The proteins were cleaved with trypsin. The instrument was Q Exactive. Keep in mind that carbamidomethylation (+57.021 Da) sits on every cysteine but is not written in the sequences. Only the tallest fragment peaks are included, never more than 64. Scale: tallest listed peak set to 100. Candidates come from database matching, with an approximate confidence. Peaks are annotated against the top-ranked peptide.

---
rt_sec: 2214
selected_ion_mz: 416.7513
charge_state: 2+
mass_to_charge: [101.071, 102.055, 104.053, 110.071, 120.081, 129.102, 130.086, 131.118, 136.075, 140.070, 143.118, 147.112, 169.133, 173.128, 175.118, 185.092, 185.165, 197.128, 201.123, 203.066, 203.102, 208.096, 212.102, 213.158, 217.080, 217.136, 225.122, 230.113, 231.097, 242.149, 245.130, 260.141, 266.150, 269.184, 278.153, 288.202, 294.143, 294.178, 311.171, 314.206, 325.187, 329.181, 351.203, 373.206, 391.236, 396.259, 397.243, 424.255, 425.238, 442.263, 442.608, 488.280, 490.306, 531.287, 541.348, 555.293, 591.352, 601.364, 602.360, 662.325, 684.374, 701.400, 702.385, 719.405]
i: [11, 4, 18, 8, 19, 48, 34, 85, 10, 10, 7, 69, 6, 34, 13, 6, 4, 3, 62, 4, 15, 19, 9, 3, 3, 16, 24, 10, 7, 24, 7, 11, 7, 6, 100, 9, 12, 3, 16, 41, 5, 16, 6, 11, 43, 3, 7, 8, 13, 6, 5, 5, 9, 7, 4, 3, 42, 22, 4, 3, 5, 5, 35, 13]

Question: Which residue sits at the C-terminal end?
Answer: Residue: lysine (K).

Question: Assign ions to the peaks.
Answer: [(147.112, "y1 +K"), (278.153, "y2 +M"), (391.236, "y3 +I"), (490.306, "y4 +V"), (591.352, "y5 +T"), (719.405, "y6 +Q"), (242.149, "b2 +LQ"), (442.263, "b4 +TV"), (129.102, "y1-H2O"), (130.086, "y1-NH3"), (260.141, "y2-H2O"), (701.400, "y6-H2O"), (702.385, "y6-NH3"), (351.203, "y6-H2O²⁺"), (225.122, "b2-NH3"), (325.187, "b3-H2O"), (424.255, "b4-H2O"), (425.238, "b4-NH3"), (173.128, "int TV-CO"), (185.165, "int VI-CO"), (201.123, "int TV"), (212.102, "int QT-H2O"), (213.158, "int VI"), (217.136, "int IM-CO"), (230.113, "int QT"), (245.130, "int IM"), (311.171, "int QTV-H2O"), (314.206, "int TVI"), (329.181, "int QTV"), (101.071, "immonium Q"), (104.053, "immonium M")]

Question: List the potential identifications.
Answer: LQTVIMK (very high, 99%)